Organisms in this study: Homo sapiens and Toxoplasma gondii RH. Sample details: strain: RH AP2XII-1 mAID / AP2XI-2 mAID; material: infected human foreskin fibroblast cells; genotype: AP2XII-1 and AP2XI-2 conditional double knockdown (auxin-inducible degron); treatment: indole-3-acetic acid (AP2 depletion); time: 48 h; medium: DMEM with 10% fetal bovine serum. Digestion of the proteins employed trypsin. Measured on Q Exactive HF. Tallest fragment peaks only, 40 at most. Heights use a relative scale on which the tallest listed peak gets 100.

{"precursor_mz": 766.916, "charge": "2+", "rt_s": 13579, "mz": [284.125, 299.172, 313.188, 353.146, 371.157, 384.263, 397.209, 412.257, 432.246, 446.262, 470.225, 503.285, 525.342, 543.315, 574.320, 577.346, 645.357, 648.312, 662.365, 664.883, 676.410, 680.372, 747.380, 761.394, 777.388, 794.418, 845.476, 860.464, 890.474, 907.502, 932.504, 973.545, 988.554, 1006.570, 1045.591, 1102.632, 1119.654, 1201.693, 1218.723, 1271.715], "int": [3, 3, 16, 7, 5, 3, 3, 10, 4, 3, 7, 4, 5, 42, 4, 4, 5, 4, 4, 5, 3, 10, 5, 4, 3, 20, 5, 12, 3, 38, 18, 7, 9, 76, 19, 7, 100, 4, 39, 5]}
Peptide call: (+42.01)-ASTSVLSSLAAAGLDK - 0.90
PTMs: acetylation on the N-terminus | Monoisotopic mass: 1531.8094 Da | Intensity explained: 14% | Protein: Proteasome activator subunit, putative (BN1205_000590, B6KHU2) | Protein's organism: Toxoplasma gondii | Measured neutral mass: 1531.817 Da | Order not shown by the fragments: A1-V5, S8-L9, G13-K16
Ion assignments:
y4: 432.25
y5: 503.29
y6: 574.32
y7: 645.36
y9: 845.48
y10: 932.50
y11: 1045.59
b3-H2O: 284.13
b4-H2O: 371.16
b5-H2O: 470.23